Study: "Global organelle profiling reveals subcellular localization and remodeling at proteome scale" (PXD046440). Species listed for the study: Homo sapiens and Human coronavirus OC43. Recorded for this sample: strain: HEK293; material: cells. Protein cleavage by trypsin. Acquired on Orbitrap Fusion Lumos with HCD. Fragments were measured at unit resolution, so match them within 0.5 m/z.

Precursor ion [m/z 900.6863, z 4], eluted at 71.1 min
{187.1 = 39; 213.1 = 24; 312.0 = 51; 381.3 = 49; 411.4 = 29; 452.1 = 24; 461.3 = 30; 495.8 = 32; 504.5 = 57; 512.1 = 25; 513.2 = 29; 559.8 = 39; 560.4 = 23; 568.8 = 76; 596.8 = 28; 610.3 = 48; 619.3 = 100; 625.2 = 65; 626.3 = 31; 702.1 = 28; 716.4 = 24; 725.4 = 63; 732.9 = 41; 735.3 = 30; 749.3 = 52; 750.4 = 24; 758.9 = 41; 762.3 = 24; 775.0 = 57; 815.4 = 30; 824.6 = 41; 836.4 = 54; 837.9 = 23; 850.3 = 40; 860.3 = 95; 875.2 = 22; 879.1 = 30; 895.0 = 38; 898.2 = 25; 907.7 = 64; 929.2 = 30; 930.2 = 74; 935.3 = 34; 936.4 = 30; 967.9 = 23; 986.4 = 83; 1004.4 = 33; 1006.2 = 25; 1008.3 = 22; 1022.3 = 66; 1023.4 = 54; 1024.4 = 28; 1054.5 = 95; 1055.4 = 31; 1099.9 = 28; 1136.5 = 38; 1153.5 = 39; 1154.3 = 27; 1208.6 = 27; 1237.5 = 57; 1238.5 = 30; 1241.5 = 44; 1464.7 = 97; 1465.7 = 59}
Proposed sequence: DRWYQ(deam)ADSPPADLLLTEEEFLSFLHPEHSR
Chance of being right: 40%
Could also be: DRWYQADSPPADLLLTEEEFLSFLHPEHSR as its M+1 isotope, 20%
Precursor neutral mass: 3598.716 Da
Peak annotations (first sequence): y(5)+ = 625.2, y(6)+ = 762.3, y(7)+ = 875.2, y(8)+ = 1022.3, y(14)++ = 879.1, y(15)++ = 929.2, y(16)++ = 986.4, b(6)++ = 411.4, b(12)++ = 702.1, b(13)++ = 758.9, b(14)++ = 815.4, b(8)-NH3+ = 1006.2, b(8)++ or y(8)++ = 512.1, y(5)+ iso1 = 626.3